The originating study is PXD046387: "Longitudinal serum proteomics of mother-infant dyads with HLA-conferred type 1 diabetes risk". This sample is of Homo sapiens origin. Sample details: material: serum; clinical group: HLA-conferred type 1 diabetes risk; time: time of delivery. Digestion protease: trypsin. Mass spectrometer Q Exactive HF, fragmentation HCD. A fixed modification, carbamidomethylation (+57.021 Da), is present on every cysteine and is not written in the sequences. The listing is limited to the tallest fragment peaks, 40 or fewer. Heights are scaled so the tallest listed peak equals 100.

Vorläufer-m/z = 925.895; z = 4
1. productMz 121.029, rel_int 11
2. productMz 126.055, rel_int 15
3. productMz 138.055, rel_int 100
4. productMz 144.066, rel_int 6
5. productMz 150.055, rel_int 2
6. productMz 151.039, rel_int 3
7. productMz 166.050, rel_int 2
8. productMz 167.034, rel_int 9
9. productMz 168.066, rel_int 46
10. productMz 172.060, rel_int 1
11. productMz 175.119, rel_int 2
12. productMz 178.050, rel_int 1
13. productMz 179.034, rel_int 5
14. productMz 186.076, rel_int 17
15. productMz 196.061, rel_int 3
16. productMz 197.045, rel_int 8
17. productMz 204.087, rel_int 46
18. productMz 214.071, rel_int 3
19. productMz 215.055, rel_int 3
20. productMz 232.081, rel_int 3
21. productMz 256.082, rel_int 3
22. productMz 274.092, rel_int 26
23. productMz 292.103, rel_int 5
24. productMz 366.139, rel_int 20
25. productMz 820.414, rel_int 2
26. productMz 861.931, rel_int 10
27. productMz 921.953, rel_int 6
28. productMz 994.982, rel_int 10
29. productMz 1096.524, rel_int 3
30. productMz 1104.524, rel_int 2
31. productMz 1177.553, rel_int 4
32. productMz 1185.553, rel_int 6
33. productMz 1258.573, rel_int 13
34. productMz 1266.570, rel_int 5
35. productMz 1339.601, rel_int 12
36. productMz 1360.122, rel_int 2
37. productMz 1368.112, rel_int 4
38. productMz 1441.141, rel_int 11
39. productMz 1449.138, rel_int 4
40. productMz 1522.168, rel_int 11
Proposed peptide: none found